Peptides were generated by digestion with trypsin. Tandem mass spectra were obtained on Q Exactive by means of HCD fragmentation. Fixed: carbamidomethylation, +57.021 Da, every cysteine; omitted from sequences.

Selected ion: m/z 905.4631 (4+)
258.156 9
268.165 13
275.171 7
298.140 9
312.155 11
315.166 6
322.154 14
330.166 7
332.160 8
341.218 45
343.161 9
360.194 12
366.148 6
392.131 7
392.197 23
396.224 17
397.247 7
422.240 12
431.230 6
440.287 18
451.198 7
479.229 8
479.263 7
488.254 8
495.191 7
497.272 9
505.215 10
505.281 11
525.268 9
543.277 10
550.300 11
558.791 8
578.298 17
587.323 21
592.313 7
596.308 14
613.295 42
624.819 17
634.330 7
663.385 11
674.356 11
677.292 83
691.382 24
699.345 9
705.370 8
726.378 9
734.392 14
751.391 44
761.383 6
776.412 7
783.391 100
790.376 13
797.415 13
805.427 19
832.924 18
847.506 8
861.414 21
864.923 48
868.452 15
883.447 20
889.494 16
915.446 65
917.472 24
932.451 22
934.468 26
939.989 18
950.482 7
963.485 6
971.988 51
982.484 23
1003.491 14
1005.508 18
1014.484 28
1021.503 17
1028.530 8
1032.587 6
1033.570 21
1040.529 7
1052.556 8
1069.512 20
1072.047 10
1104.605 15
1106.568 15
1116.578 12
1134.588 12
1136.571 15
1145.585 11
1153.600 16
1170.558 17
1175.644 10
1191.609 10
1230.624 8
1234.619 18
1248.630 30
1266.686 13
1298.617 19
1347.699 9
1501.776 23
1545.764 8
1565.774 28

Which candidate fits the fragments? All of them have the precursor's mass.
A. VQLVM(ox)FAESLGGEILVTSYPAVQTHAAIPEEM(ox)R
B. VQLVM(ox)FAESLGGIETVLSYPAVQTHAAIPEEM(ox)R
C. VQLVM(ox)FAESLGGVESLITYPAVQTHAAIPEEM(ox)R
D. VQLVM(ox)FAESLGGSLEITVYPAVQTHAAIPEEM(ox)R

C, VQLVM(ox)FAESLGGVESLITYPAVQTHAAIPEEM(ox)R. How many b and y ions match? 23 for A, 23 for B, 29 for C and 23 for D.

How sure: very strong
Fragment assignments:
| m/z | ion |
|---|---|
| 322.15 | y2 |
| 451.20 | y3 |
| 677.29 | y5 |
| 790.38 | y6 |
| 861.41 | y7 |
| 932.45 | y8 |
| 1069.51 | y9 |
| 1170.56 | y10 |
| 1298.62 | y11 |
| 699.35 | y12^2 |
| 1565.77 | y14 |
| 783.39 | y14^2 |
| 864.92 | y15^2 |
| 915.45 | y16^2 |
| 971.99 | y17^2 |
| 1028.53 | y18^2 |
| 1072.05 | y19^2 |
| 1136.57 | y20^2 |
| 341.22 | b3 |
| 440.29 | b4 |
| 587.32 | b5 |
| 734.39 | b6 |
| 805.43 | b7 |
| 934.47 | b8 |
| 1021.50 | b9 |
| 1134.59 | b10 |
| 1191.61 | b11 |
| 1248.63 | b12 |
| 1347.70 | b13 |
| 258.16 | y2-CH4SO |
| 613.30 | y5-CH4SO |
| 726.38 | y6-CH4SO |
| 797.42 | y7-CH4SO |
| 868.45 | y8-CH4SO |
| 1005.51 | y9-CH4SO |
| 1501.78 | y14-CH4SO |
| 751.39 | y14-CH4SO^2 |
| 832.92 | y15-CH4SO^2 |
| 883.45 | y16-CH4SO^2 |
| 939.99 | y17-CH4SO^2 |
| 1234.62 | y23-NH3^2 |
| 1003.49 | b9-H2O |
| 1116.58 | b10-H2O |
| 1230.62 | b12-H2O |
| 1545.76 | b15-H2O |
| 268.17 | internal-PAV |
| 312.16 | internal-ESL-H2O |
| 315.17 | internal-SLGG |
| 330.17 | internal-ESL |
| 332.16 | internal-YPA |
| 343.16 | internal-GGVE |
| 360.19 | internal-LVM(ox) |
| 366.15 | internal-M(ox)FA |
| 396.22 | internal-PAVQ |
| 431.23 | internal-YPAV |
| 488.25 | internal-QLVM(ox) |
| 495.19 | internal-M(ox)FAE |
| 497.27 | internal-PAVQT |
| 634.33 | internal-PAVQTH |